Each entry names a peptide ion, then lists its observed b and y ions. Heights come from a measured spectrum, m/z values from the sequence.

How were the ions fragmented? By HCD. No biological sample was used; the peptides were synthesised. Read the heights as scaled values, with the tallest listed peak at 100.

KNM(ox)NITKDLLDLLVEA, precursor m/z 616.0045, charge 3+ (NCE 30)
219.0975, 22% = y2
318.1660, 9% = y3
390.1806, 2% = b3
481.2422, 2% = b8^2
504.2235, 2% = b4
537.7842, 5% = b9^2
594.3263, 10% = b10^2
615.3530, 3% = y11^2
617.3076, 16% = b5
651.8397, 49% = b11^2
708.3818, 100% = b12^2
718.3552, 8% = b6
764.9238, 90% = b13^2
814.4580, 27% = b14^2
846.4502, 2% = b7
878.9793, 4% = b15^2
961.4772, 4% = b8
1074.5612, 4% = b9
1187.6453, 3% = b10
1302.6722, 1% = b11

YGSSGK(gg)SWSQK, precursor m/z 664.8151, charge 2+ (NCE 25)
147.1128, 62% = y1
221.0921, 43% = b2
275.1714, 43% = y2
308.1241, 28% = b3
362.2034, 46% = y3
395.1561, 7% = b4
467.7407, 8% = y7^2
511.2567, 24% = y8^2
548.2827, 25% = y4
554.7727, 100% = y9^2
583.2834, 62% = y10^2
635.3148, 78% = y5
694.3155, 35% = b6
781.3475, 16% = b7
877.4526, 21% = y6
934.4741, 60% = y7
967.4268, 22% = b8
1021.5061, 44% = y8
1054.4589, 15% = b9
1108.5382, 25% = y9
1165.5596, 32% = y10
1182.5175, 19% = b10

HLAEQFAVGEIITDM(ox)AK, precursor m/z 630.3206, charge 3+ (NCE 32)
147.1128, 13% = y1
218.1499, 6% = y2
226.1186, 3% = b4^2
251.1503, 18% = b2
290.1479, 18% = b5^2
322.1874, 11% = b3
347.6756, 3% = y6^2
363.6821, 33% = b6^2
365.1853, 18% = y3
399.2007, 38% = b7^2
404.2177, 1% = y7^2
448.7349, 11% = b8^2
451.2299, 13% = b4
477.2456, 7% = b9^2
480.2122, 26% = y4
541.7669, 2% = b10^2
579.2885, 90% = b5
581.2599, 89% = y5
598.3090, 2% = b11^2
694.3440, 93% = y6
726.3569, 74% = b6
797.3940, 100% = b7
807.4280, 36% = y7
896.4625, 46% = b8
936.4706, 14% = y8
953.4839, 16% = b9
993.4921, 52% = y9
1082.5265, 39% = b10
1092.5605, 14% = y10
1163.5977, 5% = y11
1195.6106, 7% = b11

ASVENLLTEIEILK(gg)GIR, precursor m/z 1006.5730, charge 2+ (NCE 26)
175.1190, 18% = y1
288.2030, 4% = y2
345.2245, 42% = y3
387.1874, 6% = b4
501.2303, 9% = b5
587.3624, 30% = y4
614.3144, 32% = b6
699.9194, 2% = y11^2
700.4464, 32% = y5
727.3985, 20% = b7
813.5305, 29% = y6
828.4462, 9% = b8
878.0042, 9% = y14^2
927.5384, 7% = y15^2
942.5731, 52% = y7
957.4888, 13% = b9
971.0544, 1% = y16^2
1055.6571, 45% = y8
1070.5729, 14% = b10
1184.6997, 44% = y9
1199.6154, 14% = b11
1285.7474, 100% = y10
1312.6995, 11% = b12
1398.8315, 64% = y11
1425.7836, 6% = b13
1511.9155, 10% = y12
1625.9585, 7% = y13
1667.9214, 6% = b14
1755.0011, 2% = y14
1838.0270, 2% = b16

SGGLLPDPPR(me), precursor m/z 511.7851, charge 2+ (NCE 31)
145.0608, 1% = b2
189.1346, 5% = y1
202.0822, 11% = b3
298.1635, 9% = y5^2
315.1663, 29% = b4
354.7056, 3% = y6^2
383.2401, 100% = y3
428.2504, 7% = b5
498.2671, 1% = y4
595.3198, 41% = y5
708.4039, 9% = y6

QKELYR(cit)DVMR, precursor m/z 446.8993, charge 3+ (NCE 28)
175.1190, 11% = y1
203.1176, 2% = y3^2
257.1608, 1% = b2
260.6310, 2% = y4^2
306.1594, 30% = y2
386.2034, 3% = b3
405.2278, 36% = y3
499.2875, 3% = b4
520.2548, 100% = y4
662.3508, 4% = b5
677.3399, 5% = y5
840.4033, 1% = y6

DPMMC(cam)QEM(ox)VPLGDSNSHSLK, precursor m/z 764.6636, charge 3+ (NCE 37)
147.1128, 14% = y1
213.0870, 33% = b2
260.1969, 6% = y2
344.1275, 52% = b3
347.2289, 15% = y3
475.1679, 27% = b4
484.2878, 23% = y4
529.2673, 5% = y10^2
571.3198, 15% = y5
577.7936, 16% = y11^2
635.1986, 27% = b5
685.3628, 8% = y6
763.2572, 30% = b6
772.3948, 31% = y7
887.4218, 9% = y8
892.2997, 54% = b7
944.4432, 76% = y9
1039.3352, 19% = b8
1057.5272, 36% = y10
1154.5801, 100% = y11
1253.6484, 5% = y12

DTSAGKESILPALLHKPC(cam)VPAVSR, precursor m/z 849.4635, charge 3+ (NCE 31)
175.1190, 4% = y1
217.0819, 5% = b2
262.1510, 3% = y2
304.1139, 3% = b3
375.1510, 1% = b4
432.1725, 3% = b5
443.2342, 3% = y8^2
501.7588, 2% = b10^2
507.2817, 7% = y9^2
529.3093, 7% = y5
550.2852, 2% = b11^2
560.2675, 3% = b6
575.8111, 6% = y10^2
585.8037, 2% = b12^2
628.3777, 4% = y6
632.3531, 2% = y11^2
642.3457, 1% = b13^2
688.8952, 1% = y12^2
689.3101, 6% = b7
724.4138, 2% = y13^2
767.4172, 3% = b15^2
772.9401, 16% = y14^2
776.3421, 3% = b8
788.4083, 3% = y7
829.4822, 6% = y15^2
831.4647, 15% = b16^2
885.4611, 100% = y8
886.0242, 3% = y16^2
889.4261, 4% = b9
929.5402, 10% = y17^2
994.0615, 11% = y18^2
1002.5102, 8% = b10
1013.5561, 17% = y9
1058.1090, 2% = y19^2
1086.6198, 5% = y20^2
1122.1383, 2% = y21^2
1150.6150, 12% = y10
1170.6001, 4% = b12
1263.6991, 3% = y11
1283.6842, 3% = b13
1396.7682, 4% = b14
1544.8729, 5% = y14